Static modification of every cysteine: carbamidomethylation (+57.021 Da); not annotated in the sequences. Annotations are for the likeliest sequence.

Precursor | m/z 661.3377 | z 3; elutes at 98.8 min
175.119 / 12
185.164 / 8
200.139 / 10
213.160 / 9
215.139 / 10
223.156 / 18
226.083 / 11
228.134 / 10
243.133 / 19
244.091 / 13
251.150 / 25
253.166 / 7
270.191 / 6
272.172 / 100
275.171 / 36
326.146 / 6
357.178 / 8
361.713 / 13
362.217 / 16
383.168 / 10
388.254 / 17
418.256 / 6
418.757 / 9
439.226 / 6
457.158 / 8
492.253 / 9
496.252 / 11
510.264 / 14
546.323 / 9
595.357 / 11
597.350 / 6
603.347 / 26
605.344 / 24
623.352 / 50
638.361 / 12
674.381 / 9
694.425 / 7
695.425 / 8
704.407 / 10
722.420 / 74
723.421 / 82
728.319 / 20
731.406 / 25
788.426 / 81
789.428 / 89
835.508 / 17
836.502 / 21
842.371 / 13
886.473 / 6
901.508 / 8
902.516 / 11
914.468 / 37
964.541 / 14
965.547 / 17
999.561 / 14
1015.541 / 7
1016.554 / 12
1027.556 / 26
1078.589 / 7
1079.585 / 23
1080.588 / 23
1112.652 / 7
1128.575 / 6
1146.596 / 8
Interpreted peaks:
mz,ion
175.119,y1 +R
272.172,y2 +P
728.319,y6
842.371,y7 +N
270.191,b2 +LR
638.361,b6
914.468,b8 +FE
1027.556,b9 +L
253.166,b2-NH3
886.473,a8
999.561,a9
Call: LRPGVDFELINPEDDPR
Probability correct: 0.99
Lower-ranked matches: none close
Modified residues: none
Molecular formula: C87H136N24O29
Matched intensity: 20%
Protein: NADP-dependent fused malic enzyme oxidoreductase phosphotransacetylase (maeB, Q1LQ12)
Measured neutral mass: 1980.991 Da
Likely co-fragmented peptide: HLGTTIVIENLGGAGGTIGAK, charge 3, m/z 660.37; its peaks: b2 251.150, y3 275.171, y4 388.254, b5 510.264, y6 546.323, y7 603.347, b6 623.352, y8 674.381, b7 722.420, y9 731.406, y10 788.426, b8 835.508, y11 901.508, b9 964.541, b10 1078.589

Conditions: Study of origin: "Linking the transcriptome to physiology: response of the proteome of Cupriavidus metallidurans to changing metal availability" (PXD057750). The analysed material came from Cupriavidus metallidurans CH34. Recorded for this sample: medium: Tris-buffered mineral salt medium with sodium gluconate. Protease used: trypsin. Peptides were fragmented with HCD and the spectra were recorded on Orbitrap Exploris 480.